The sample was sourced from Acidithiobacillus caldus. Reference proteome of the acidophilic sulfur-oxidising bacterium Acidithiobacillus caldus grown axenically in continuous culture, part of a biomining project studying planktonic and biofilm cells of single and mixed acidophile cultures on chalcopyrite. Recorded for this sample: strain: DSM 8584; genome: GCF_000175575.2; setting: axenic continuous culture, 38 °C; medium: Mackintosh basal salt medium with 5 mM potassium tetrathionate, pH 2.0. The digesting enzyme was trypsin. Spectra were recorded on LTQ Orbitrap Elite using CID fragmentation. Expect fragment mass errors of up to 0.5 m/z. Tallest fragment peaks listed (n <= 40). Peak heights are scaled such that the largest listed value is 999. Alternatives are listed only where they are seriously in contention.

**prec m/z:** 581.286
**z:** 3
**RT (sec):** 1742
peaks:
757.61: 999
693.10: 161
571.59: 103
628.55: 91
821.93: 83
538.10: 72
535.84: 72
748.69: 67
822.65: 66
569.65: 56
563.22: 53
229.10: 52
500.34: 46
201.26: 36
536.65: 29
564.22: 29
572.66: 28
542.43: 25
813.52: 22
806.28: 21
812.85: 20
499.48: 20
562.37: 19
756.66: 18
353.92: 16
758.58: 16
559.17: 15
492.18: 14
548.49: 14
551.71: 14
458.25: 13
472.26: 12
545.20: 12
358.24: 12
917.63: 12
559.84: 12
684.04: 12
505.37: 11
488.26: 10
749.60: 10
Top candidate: VEEENAAAEAAGKEPAR (99%)
Mods: none
Explained intensity: 67%
Cleavages seen: 7 of 16
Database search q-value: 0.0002
Organism: Acidithiobacillus caldus
Precursor neutral mass: 1740.836 Da
Order not shown by the fragments: A8-R17
Identified fragments: 201.26 (a2); 500.34 (y10++); 535.84 (y11++); 571.59 (y12++); 628.55 (y13++); 693.10 (y14++); 757.61 (y15++); 821.93 (y16++)